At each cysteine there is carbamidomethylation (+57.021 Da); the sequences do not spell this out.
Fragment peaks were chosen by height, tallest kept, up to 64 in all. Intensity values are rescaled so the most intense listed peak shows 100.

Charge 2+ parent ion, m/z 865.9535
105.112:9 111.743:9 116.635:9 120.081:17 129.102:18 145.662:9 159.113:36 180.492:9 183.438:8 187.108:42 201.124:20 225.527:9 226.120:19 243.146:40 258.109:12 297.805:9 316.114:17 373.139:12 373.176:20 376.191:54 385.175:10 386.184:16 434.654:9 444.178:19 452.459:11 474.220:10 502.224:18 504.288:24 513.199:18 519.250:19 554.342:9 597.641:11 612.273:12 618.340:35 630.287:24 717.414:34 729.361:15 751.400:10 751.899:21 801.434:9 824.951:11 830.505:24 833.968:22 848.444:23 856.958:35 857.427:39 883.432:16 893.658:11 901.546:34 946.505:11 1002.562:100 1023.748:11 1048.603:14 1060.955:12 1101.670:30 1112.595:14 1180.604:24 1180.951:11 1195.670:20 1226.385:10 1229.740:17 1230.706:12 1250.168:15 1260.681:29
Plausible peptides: {"SVADEQVTAIVNKPLM(ox)": "90%"}
Monoisotopic mass: 1729.8920 Da | Bond coverage: 9 of 15 | Protein: Junctophilin-1 (JPH1, Q9HDC5) | Protein positions: 500-515 | Neutral mass: 1729.892 Da | Stretches of unproven order: S1-V2, A3-D4, T8-I10, P14-M16
Ions assigned: a2 = 159.113, b2 = 187.108, int ADE = 316.114, int DEQ = 373.139, b4 = 373.176, y3 = 376.191, int ADEQ = 444.178, a5 = 474.220, b5 = 502.224, y4 = 504.288, b6-H2O = 612.273, y5 = 618.340, b6 = 630.287, y6 = 717.414, precursor-H2O^2 = 856.958, precursor-NH3^2 = 857.427, b9-H2O = 883.432, y9 = 1002.562

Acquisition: The sample was sourced from Homo sapiens. The fragments were produced by HCD.